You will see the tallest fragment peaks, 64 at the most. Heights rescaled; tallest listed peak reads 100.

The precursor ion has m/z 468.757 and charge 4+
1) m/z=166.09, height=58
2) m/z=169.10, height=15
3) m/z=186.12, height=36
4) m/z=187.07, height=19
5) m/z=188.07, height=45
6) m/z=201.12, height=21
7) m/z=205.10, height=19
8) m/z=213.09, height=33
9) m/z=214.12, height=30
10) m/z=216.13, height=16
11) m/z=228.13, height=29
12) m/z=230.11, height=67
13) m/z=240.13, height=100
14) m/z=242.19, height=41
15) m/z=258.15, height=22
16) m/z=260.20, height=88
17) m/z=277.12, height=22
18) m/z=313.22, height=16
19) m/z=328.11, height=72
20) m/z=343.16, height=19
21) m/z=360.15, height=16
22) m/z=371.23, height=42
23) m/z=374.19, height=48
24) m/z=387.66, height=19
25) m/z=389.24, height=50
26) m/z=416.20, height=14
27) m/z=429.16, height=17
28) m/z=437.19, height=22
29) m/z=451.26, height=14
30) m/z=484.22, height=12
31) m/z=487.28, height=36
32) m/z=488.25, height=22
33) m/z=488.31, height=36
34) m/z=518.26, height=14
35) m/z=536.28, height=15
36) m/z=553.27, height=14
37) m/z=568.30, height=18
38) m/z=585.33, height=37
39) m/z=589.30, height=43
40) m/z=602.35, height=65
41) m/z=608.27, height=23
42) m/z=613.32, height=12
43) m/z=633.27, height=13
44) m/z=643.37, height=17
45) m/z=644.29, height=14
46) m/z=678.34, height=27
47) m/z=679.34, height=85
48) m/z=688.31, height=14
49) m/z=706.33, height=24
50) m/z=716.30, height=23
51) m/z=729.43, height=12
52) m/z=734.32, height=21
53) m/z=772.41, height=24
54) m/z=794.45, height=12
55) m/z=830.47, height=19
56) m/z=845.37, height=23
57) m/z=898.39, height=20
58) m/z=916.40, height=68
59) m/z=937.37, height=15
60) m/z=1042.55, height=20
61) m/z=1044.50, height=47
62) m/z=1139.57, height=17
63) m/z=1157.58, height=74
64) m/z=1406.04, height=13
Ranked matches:
1. IKASNSKTPDDINVEKL	99%
Formula: C80H138N22O29 | Share of listed intensity explained: 33% | Bonds covered: 10 of 16 | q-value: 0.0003 | Order taken from the database: I1-K2, S4-K7, P9-D10, K16-L17
Peak identities: 242.19 b2, 260.20 y2, 313.22 b3, 328.11 internal PDD, 343.16 internal DIN, 360.15 internal ASNS, 371.23 y3-H2O, 389.24 y3, 429.16 internal TPDD, 488.31 y4, 585.33 y5-NH3, 602.35 y5, 729.43 b7, 830.47 b8, 1042.55 b10, 1139.57 b11-H2O, 1157.58 b11

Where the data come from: Organism(s): Caenorhabditis elegans. The proteins had been digested by chymotrypsin.